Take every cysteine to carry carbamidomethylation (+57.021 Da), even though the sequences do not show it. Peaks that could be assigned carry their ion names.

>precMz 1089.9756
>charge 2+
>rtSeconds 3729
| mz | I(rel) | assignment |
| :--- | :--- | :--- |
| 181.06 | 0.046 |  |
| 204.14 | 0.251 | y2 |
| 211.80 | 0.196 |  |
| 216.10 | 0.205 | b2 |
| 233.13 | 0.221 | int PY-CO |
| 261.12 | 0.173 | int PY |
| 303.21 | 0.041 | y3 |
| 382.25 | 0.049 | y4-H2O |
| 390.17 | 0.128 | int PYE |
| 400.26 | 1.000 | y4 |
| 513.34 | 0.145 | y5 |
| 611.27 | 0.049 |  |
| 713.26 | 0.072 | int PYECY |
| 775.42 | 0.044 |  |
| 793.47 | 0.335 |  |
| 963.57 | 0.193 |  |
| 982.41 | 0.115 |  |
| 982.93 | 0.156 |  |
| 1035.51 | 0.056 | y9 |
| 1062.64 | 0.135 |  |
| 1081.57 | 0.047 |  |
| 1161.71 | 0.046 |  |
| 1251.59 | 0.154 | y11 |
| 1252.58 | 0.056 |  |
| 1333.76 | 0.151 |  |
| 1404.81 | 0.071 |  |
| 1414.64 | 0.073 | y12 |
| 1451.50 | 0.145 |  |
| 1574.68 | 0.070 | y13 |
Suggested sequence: SQPYECYSEMEFDIPVGK
Match confidence: firm
Elemental formula: C96H139N21O33S2; Theoretical neutral mass: 2177.9286 Da; Explained intensity: 60%; Cleavages seen: 9 of 17; Source protein: NADH-quinone oxidoreductase subunit D (nuoD, Q57DU8); Location: 234-251; Measured neutral mass: 2177.937 Da; Order taken from the database: S1-Q2, P3-E5, S8-E9, M10-D13, G17-K18

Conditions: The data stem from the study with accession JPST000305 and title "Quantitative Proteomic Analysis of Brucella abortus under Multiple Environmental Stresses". The sample is from Brucella abortus. The peptides come from proteins digested with trypsin. Instrument for these spectra: Q Exactive.